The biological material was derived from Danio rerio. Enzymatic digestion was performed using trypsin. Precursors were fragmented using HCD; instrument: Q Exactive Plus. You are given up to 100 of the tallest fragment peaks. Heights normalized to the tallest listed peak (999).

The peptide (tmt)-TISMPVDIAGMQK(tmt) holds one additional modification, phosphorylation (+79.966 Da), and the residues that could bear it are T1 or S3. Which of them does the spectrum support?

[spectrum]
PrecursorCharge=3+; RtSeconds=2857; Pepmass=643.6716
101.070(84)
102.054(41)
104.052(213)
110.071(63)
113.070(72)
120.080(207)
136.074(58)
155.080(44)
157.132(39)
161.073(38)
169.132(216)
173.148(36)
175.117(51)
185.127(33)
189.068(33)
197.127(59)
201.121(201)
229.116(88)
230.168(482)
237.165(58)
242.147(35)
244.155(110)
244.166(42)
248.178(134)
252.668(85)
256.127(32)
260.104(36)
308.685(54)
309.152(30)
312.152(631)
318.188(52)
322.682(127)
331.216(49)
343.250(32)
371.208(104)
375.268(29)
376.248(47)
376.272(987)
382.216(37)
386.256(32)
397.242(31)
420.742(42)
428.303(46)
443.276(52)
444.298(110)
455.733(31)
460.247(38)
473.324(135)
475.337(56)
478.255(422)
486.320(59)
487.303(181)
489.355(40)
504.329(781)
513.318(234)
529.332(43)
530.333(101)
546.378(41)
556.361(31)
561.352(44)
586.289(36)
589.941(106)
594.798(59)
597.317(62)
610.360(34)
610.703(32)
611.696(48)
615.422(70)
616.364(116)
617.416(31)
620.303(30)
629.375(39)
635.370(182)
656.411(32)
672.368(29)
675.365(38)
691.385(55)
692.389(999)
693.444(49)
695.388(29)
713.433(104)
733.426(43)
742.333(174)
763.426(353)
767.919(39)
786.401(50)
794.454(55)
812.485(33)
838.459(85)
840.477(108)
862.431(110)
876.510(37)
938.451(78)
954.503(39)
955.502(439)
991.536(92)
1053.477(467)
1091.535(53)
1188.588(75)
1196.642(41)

Checked against b1 at 331.216 and b2 at 444.298: S3 fits, no fit for T1. The position is S3, as in (tmt)-TIS(ph)MPVDIAGMQK(tmt).

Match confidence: 99%
Fragment annotation: 101.07 immonium Q, 104.05 immonium M, 157.13 internal IA-28, 161.07 internal GM-28, 169.13 internal PV-28, 185.13 internal IA, 189.07 internal GM, 197.13 internal PV, 201.12 internal DI-28, 229.12 internal DI, 230.17 whole tag, 242.15 internal IAG, 244.16 y2-17(2+), 252.67 y2(2+), 260.10 internal MQ, 312.15 internal PVD, 318.19 y3(2+), 331.22 b1, 376.27 y1, 382.22 y5(2+), 444.30 b2, 486.32 y2-18, 487.30 y2-17, 504.33 y2, 513.32 b3-98, 635.37 y3, 675.37 y4-17, 692.39 y4, 742.33 b4, 763.43 y5, 840.48 b6-98, 876.51 y6, 938.45 b6, 955.50 b7-98, 991.54 y7, 1053.48 b7, 1196.64 b10-98